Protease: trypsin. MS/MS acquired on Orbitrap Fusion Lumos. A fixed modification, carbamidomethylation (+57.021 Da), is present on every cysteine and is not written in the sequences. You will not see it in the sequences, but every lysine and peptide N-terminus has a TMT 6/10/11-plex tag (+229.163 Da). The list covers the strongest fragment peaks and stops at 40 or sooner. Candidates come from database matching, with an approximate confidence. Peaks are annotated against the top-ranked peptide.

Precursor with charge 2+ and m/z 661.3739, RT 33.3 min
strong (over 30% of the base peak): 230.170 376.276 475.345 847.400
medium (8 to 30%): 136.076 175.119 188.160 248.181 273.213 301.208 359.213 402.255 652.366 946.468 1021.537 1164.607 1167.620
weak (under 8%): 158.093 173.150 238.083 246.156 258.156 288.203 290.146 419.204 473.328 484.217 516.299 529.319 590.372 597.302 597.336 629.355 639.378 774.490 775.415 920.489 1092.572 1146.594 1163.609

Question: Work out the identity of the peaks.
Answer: 230.170: tag ion, 273.213: a1+, 301.208: b1+, 376.276: y1+, 402.255: b2+, 475.345: y2+, 516.299: b3+, 590.372: y3+, 652.366: prec-H2O++, 847.400: b6+, 920.489: y6+, 946.468: b7+, 1021.537: y7+

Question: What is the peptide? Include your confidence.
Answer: ATNSEDVK [0.99]

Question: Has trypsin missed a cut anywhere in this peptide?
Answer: No, none.

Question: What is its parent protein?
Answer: 1-phosphatidylinositol 4,5-bisphosphate phosphodiesterase beta-3 (Plcb3, P51432), residues 1016 to 1023.